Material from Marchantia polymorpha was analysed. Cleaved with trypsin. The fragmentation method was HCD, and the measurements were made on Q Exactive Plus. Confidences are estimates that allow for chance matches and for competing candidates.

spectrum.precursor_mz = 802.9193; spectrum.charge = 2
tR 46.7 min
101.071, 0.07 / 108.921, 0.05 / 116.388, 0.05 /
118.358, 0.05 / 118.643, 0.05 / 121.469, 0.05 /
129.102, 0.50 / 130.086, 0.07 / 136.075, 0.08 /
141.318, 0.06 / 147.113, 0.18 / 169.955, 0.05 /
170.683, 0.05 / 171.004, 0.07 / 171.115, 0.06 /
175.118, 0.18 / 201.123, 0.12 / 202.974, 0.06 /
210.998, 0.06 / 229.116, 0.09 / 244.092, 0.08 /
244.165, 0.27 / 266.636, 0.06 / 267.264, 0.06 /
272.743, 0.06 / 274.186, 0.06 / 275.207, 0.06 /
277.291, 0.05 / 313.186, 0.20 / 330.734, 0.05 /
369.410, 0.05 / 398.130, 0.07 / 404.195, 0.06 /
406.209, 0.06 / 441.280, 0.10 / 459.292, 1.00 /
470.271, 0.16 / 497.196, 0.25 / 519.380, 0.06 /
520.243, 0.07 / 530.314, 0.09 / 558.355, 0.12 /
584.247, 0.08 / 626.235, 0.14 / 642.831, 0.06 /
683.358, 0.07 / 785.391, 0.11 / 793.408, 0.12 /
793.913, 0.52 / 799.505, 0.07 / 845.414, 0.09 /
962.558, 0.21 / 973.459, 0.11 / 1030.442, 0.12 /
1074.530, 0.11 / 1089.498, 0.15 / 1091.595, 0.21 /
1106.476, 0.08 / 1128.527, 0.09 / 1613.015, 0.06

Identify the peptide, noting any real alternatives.
#1 QDGNVEYQLVPSKK 99%

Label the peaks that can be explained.
147.113,y1+
275.207,y2+
459.292,y4+
558.355,y5+
799.505,y7+
962.558,y8+
1091.595,y9+
244.092,b2+
129.102,y1-H2O+
130.086,y1-NH3+
441.280,y4-H2O+
398.130,b4-NH3+
497.196,b5-NH3+
626.235,b6-NH3+
1030.442,b9-NH3+
1128.527,b10-H2O+
101.071,a1+
793.913,precursor-H2O++
201.123,internal VE-CO
229.116,internal VE
313.186,internal PSK
136.075,Y immonium

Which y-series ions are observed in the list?
y1, y2, y4, y5, y7, y8 and y9.

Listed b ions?
b2.

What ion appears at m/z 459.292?
Peak at m/z 459.292, assigned y4+: the last 4 residues (PSKK), charge 1+.